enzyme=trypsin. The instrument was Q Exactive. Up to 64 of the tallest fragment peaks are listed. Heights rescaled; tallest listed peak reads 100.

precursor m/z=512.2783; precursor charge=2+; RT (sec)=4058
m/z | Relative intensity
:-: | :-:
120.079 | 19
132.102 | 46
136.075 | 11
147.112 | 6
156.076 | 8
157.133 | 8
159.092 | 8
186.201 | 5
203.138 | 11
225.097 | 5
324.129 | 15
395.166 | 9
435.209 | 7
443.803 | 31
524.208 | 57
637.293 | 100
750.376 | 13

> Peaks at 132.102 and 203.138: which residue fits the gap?
The match is alanine (A): gap 71.036, residue mass 71.037.

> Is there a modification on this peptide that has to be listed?
Yes, namely deamidation on N1.

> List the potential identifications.
#1 N[+0.9840]HAAEILAAL - fairly high

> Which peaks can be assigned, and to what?
y1 132.102; y2 203.138; a2 225.097; b3 324.129; b4 395.166; b5 524.208; b6 637.293; b7 750.376